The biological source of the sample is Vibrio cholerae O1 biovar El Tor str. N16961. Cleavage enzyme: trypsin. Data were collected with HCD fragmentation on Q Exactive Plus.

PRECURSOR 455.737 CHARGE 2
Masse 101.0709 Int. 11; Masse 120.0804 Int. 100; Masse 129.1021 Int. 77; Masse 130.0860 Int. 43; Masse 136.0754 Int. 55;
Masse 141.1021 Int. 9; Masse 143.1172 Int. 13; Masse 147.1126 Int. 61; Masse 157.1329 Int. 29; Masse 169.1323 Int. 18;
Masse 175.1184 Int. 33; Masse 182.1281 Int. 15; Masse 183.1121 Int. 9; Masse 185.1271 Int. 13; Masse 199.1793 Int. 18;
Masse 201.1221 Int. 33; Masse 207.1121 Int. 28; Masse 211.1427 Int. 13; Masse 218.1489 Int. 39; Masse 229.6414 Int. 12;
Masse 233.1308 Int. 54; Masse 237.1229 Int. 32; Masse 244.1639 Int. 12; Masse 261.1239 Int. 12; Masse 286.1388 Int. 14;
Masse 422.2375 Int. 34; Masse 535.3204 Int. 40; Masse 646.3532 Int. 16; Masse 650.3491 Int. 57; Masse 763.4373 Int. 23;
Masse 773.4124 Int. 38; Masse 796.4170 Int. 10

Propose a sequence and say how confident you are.
* M(ox)LDLGFAK, probability 0.99

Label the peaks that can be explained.
120.0804 -> imm(F); 129.1021 -> y(1)-18; 147.1126 -> y(1); 650.3491 -> y(6); 233.1308 -> a(2); 130.0860 -> y(1)-17; 535.3204 -> y(5); 218.1489 -> y(2); 422.2375 -> y(4); 201.1221 -> y(2)-17; 763.4373 -> y(7); 286.1388 -> internal DLG; 261.1239 -> b(2)

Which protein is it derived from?
ATP-dependent RNA helicase, DEAD box family (VC_A0061, Q9KNA4), residues 163 to 170.

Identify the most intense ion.
That peak, m/z 120.0804, is imm(F): the immonium ion of phenylalanine.